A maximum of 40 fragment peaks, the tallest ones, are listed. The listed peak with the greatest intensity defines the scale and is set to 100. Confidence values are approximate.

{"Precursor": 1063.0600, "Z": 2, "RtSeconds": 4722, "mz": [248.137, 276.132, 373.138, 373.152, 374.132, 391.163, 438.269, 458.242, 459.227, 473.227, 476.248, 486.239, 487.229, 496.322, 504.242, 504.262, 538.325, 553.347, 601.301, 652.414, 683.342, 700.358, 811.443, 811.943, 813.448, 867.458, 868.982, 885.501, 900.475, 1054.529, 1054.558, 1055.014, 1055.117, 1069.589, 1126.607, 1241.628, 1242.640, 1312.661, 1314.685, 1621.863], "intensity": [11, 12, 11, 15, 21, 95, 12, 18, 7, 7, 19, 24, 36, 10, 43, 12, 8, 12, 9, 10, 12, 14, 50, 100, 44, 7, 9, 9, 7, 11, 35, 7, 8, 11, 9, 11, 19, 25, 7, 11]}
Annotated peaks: 496.322 [y4], 553.347 [y5 +G], 652.414 [y6 +V], 1069.589 [y10], 1126.607 [y11 +G], 1241.628 [y12 +D], 1312.661 [y13 +A], 1621.863 [y16 +PVI], 811.443 [y16²⁺], 276.132 [b2 +QF], 391.163 [b3 +D], 504.242 [b4 +I], 601.301 [b5 +P], 700.358 [b6 +V], 813.448 [b7 +I], 373.152 [b3-H2O], 374.132 [b3-NH3], 486.239 [b4-H2O], 683.342 [b6-NH3], 867.458 [b8-NH3], 248.137 [a2], 476.248 [a4], 1054.558 [precursor-NH3²⁺]
Interpretation: QFDIPVIADGGISC(cam)VGHIVK, very high, 99%
Modifications: carbamidomethylation on C14
Theoretical neutral mass: 2124.1038 Da
Mass error: +0.8 ppm
Intensity explained: 64%
Neutral mass: 2124.105 Da
Order taken from the database: Q1-F2, G11-C14, H17-K20

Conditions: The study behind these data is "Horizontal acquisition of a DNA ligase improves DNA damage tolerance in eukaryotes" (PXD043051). The sample is from Adineta vaga. The sample: material: whole animal soluble protein extract. Digested with trypsin. MS used: timsTOF Pro.